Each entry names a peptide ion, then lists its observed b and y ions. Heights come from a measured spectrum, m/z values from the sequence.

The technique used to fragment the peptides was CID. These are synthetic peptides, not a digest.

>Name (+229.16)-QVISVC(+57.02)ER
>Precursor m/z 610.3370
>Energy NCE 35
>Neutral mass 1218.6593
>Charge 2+
|m/e|Rel. Int.|ion|
|:---|:---|:---|
|175.119|90|y(1)|
|304.162|50|y(2)|
|358.229|759|b(1)|
|457.297|619|b(2)|
|464.192|110|y(3)|
|563.261|90|y(4)|
|570.381|599|b(3)|
|650.293|400|y(5)|
|657.413|400|b(4)|
|756.482|390|b(5)|
|763.377|729|y(6)|
|862.445|999|y(7)|
|916.512|300|b(6)|
|1045.555|549|b(7)|

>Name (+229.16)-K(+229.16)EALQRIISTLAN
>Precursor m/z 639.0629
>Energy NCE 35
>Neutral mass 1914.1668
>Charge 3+
|m/e|Rel. Int.|ion|
|:---|:---|:---|
|204.098|19|y(2)|
|358.739|115|b(2)^2+|
|394.258|58|b(3)^2+|
|450.800|38|b(4)^2+|
|514.829|38|b(5)^2+|
|592.879|58|b(6)^2+|
|600.359|96|y(11)^2+|
|618.346|77|y(6)|
|649.421|58|b(7)^2+|
|705.964|269|b(8)^2+|
|749.479|115|b(9)^2+|
|800.003|461|b(10)^2+|
|856.545|768|b(11)^2+|
|892.064|999|b(12)^2+|

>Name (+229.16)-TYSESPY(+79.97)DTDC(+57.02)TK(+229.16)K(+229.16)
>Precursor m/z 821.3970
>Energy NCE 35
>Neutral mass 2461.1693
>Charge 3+
|m/e|Rel. Int.|ion|
|:---|:---|:---|
|331.218|50|b(1)|
|367.270|30|y(2)^2+|
|376.276|90|y(1)|
|417.794|40|y(3)^2+|
|494.281|90|b(2)|
|497.810|999|y(4)^2+|
|555.323|80|y(5)^2+|
|581.313|60|b(3)|
|605.847|549|y(6)^2+|
|663.360|60|y(7)^2+|
|710.356|250|b(4)|
|733.534|40|y(2)|
|784.875|160|y(8)^2+|
|797.388|230|b(5)|
|833.402|180|y(9)^2+|
|834.581|50|y(3)|
|876.918|330|y(10)^2+|
|984.955|100|y(12)^2+|
|994.612|60|y(4)|
|1043.958|30|b(13)^2+|
|1066.487|90|y(13)^2+|
|1109.639|30|y(5)|
|1137.470|30|b(7)|
|1210.687|30|y(6)|
|1252.497|170|b(8)|
|1353.545|10|b(9)|
|1468.572|120|b(10)|

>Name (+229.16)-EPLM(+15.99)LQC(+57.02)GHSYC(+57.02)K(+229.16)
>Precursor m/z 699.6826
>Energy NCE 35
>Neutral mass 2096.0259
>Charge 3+
|m/e|Rel. Int.|ion|
|:---|:---|:---|
|359.213|300|b(1)|
|376.276|200|y(1)|
|462.234|100|y(5)^2+|
|536.306|400|y(2)|
|569.350|200|b(3)|
|570.760|200|y(7)^2+|
|656.323|500|b(9)^2+|
|716.385|200|b(4)|
|786.402|999|y(4)|
|829.469|200|b(5)|
|861.386|200|b(12)^2+|
|869.917|500|y(12)^2+|
|923.461|100|y(5)|
|957.528|200|b(6)|
|980.482|200|y(6)|
|1140.513|100|y(7)|
|1174.580|100|b(8)|

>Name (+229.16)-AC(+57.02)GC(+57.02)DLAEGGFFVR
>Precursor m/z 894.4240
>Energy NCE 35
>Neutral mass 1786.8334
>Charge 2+
|m/e|Rel. Int.|ion|
|:---|:---|:---|
|301.207|60|b(1)|
|421.256|20|y(3)|
|461.238|70|b(2)|
|518.259|40|b(3)|
|568.324|20|y(4)|
|625.346|30|y(5)|
|678.290|60|b(4)|
|682.367|569|y(6)|
|793.317|999|b(5)|
|811.410|90|y(7)|
|882.447|80|y(8)|
|906.401|160|b(6)|
|977.438|200|b(7)|
|995.531|819|y(9)|
|1106.481|390|b(8)|
|1110.558|70|y(10)|
|1163.502|50|b(9)|
|1220.524|110|b(10)|
|1270.589|40|y(11)|
|1327.610|120|y(12)|
|1367.592|100|b(11)|
|1487.641|160|y(13)|
|1514.661|70|b(12)|
|1613.729|130|b(13)|

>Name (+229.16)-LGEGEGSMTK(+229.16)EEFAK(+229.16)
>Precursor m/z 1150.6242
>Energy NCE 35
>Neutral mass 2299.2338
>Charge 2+
|m/e|Rel. Int.|ion|
|:---|:---|:---|
|343.254|200|b(1)|
|376.276|524|y(1)|
|400.276|62|b(2)|
|447.313|237|y(2)|
|529.318|674|b(3)|
|586.340|212|b(4)|
|594.381|524|y(3)|
|655.890|37|y(7)^2+|
|715.382|637|b(5)|
|721.410|87|y(8)^2+|
|723.424|425|y(4)|
|764.926|12|y(9)^2+|
|772.404|275|b(6)|
|789.416|300|b(11)^2+|
|793.437|887|y(10)^2+|
|852.466|225|y(5)|
|853.937|500|b(12)^2+|
|857.958|37|y(11)^2+|
|859.436|287|b(7)|
|886.469|837|y(12)^2+|
|927.471|450|b(13)^2+|
|950.990|75|y(13)^2+|
|962.990|949|b(14)^2+|
|979.501|999|y(14)^2+|
|990.476|262|b(8)|
|1091.524|212|b(9)|
|1209.724|275|y(6)|
|1310.772|537|y(7)|
|1441.812|350|y(8)|
|1448.782|262|b(10)|
|1528.844|150|y(9)|
|1577.825|537|b(11)|
|1585.866|737|y(10)|
|1706.867|699|b(12)|
|1714.909|87|y(11)|
|1771.930|824|y(12)|
|1853.936|137|b(13)|
|1900.973|25|y(13)|
|1924.973|487|b(14)|
|1957.994|300|y(14)|

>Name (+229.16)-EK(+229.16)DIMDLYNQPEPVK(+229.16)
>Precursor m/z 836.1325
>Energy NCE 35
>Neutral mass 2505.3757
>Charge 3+
|m/e|Rel. Int.|ion|
|:---|:---|:---|
|286.702|20|y(3)^2+|
|358.739|10|b(2)^2+|
|359.213|10|b(1)|
|376.276|150|y(1)|
|399.750|20|y(5)^2+|
|416.252|120|b(3)^2+|
|472.794|20|b(4)^2+|
|475.344|20|y(2)|
|538.315|30|b(5)^2+|
|572.397|300|y(3)|
|595.828|260|b(6)^2+|
|602.332|10|y(8)^2+|
|652.370|170|b(7)^2+|
|658.874|10|y(9)^2+|
|701.440|50|y(4)|
|716.471|170|b(2)|
|733.902|240|b(8)^2+|
|781.908|30|y(11)^2+|
|790.923|170|b(9)^2+|
|798.492|709|y(5)|
|831.498|10|b(3)|
|854.953|999|b(10)^2+|
|903.479|20|b(11)^2+|
|926.551|30|y(6)|
|944.582|20|b(4)|
|968.000|250|b(12)^2+|
|1016.527|10|b(13)^2+|
|1040.594|60|y(7)|
|1066.061|40|b(14)^2+|
|1074.592|10|y(14)^2+|
|1075.622|10|b(5)|
|1190.649|30|b(6)|
|1203.657|20|y(8)|
|1303.733|20|b(7)|
|1316.741|40|y(9)|
|1466.797|40|b(8)|
|1580.839|20|b(9)|
|1675.893|20|y(12)|
|1708.898|40|b(10)|

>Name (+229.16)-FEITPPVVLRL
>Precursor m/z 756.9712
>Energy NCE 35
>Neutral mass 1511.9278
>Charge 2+
|m/e|Rel. Int.|ion|
|:---|:---|:---|
|288.203|20|y(2)|
|377.239|240|b(1)|
|401.287|20|y(3)|
|500.355|40|y(4)|
|506.281|899|b(2)|
|599.424|20|y(5)|
|619.365|539|b(3)|
|691.424|490|b(10)^2+|
|696.477|70|y(6)|
|720.413|939|b(4)|
|793.529|999|y(7)|
|817.466|10|b(5)|
|894.577|719|y(8)|
|1007.661|649|y(9)|
|1013.587|290|b(7)|
|1112.655|200|b(8)|
|1136.704|450|y(10)|
|1225.739|80|b(9)|

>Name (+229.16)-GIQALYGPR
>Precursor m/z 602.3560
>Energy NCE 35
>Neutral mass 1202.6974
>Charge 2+
|m/e|Rel. Int.|ion|
|:---|:---|:---|
|175.119|20|y(1)|
|272.172|70|y(2)|
|287.192|240|b(1)|
|303.174|20|y(5)^2+|
|329.193|130|y(3)|
|400.276|290|b(2)|
|459.264|10|y(8)^2+|
|492.257|180|y(4)|
|528.334|559|b(3)|
|605.341|10|y(5)|
|676.378|260|y(6)|
|712.456|999|b(5)|
|804.436|450|y(7)|
|875.519|759|b(6)|
|917.520|200|y(8)|
|932.540|500|b(7)|
|1029.593|100|b(8)|

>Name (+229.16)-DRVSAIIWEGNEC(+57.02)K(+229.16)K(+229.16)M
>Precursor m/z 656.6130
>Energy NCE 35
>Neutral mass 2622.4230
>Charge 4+
|m/e|Rel. Int.|ion|
|:---|:---|:---|
|251.153|62|b(2)^2+|
|300.687|62|b(3)^2+|
|344.203|125|b(4)^2+|
|345.197|187|b(1)|
|379.722|281|b(5)^2+|
|423.235|250|y(6)^3+|
|432.791|94|y(3)^2+|
|436.264|312|b(6)^2+|
|492.806|375|b(7)^2+|
|501.298|31|b(2)|
|507.316|219|y(2)|
|512.806|718|y(4)^2+|
|547.283|62|y(9)^3+|
|577.327|281|y(5)^2+|
|584.977|62|y(10)^3+|
|585.845|375|b(8)^2+|
|600.367|31|b(3)|
|634.349|250|y(6)^2+|
|662.859|843|y(7)^2+|
|678.877|187|b(10)^2+|
|687.399|62|b(4)|
|706.379|187|b(14)^3+|
|708.385|94|y(14)^3+|
|727.381|812|y(8)^2+|
|735.899|125|b(11)^2+|
|758.436|187|b(5)|
|760.418|187|y(15)^3+|
|800.420|343|b(12)^2+|
|820.420|999|y(9)^2+|
|825.465|31|b(15)^3+|
|864.574|31|y(3)|
|871.520|500|b(6)|
|876.963|593|y(10)^2+|
|880.435|62|b(13)^2+|
|933.505|187|y(11)^2+|
|969.023|125|y(12)^2+|
|984.604|531|b(7)|
|1012.539|62|y(13)^2+|
|1024.605|31|y(4)|
|1062.073|62|y(14)^2+|
|1153.647|31|y(5)|
|1170.683|156|b(8)|
|1299.726|94|b(9)|

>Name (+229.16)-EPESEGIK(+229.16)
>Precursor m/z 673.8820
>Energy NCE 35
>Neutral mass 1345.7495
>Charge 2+
|m/e|Rel. Int.|ion|
|:---|:---|:---|
|359.213|509|b(1)|
|376.276|300|y(1)|
|381.732|10|y(5)^2+|
|446.253|30|y(6)^2+|
|456.266|30|b(2)|
|489.360|60|y(2)|
|494.779|70|y(7)^2+|
|546.381|270|y(3)|
|585.308|200|b(3)|
|762.456|220|y(5)|
|801.383|180|b(5)|
|858.404|70|b(6)|
|891.498|30|y(6)|
|971.488|120|b(7)|
|988.551|999|y(7)|